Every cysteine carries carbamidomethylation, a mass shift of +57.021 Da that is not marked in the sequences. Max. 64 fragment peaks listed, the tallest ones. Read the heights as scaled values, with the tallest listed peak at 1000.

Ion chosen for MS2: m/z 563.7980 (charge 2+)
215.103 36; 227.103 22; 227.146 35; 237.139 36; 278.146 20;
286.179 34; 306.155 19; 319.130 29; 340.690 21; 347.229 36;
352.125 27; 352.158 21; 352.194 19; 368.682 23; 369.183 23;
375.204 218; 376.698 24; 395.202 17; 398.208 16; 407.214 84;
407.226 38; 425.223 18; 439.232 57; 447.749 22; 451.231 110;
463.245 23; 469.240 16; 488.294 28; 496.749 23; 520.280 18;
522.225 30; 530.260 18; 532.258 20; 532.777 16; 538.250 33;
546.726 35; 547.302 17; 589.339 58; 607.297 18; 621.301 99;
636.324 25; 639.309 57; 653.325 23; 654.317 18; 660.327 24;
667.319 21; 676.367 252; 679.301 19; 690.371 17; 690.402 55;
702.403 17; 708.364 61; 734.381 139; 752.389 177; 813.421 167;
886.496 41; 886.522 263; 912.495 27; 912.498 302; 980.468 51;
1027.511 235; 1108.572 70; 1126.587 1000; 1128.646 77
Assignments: 278.146 = y2, 375.204 = y3, 488.294 = y4, 589.339 = y5, 676.367 = y6, 813.421 = y7, 407.214 = y7^2, 912.498 = y8, 1027.511 = y9, 215.103 = b2, 451.231 = b4, 538.250 = b5, 639.309 = b6, 752.389 = b7, 376.698 = b7^2, 425.223 = b8^2, 980.468 = b9, 398.208 = y7-H2O^2, 447.749 = y8-H2O^2, 621.301 = b6-H2O, 734.381 = b7-H2O, 286.179 = a3, 1126.587 = parent, 352.158 = DVH internal
Assignment: VDVHSTLPMK, probability 99%
Modified residues: none
Chemical formula: C49H83N13O15S
Monoisotopic mass: 1125.5852 Da
Share of listed intensity explained: 70%
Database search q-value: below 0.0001
Observed mass: 1125.581 Da

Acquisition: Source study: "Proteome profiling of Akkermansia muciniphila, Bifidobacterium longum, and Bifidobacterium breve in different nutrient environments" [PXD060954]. The sample derives from Akkermansia muciniphila ATCC BAA-835. Sample details: strain: ATCC BAA-835; treatment: monoculture; medium: BHI base medium; material: cell pellet; time: 24 h. The digesting enzyme was trypsin. Acquired on timsTOF Pro.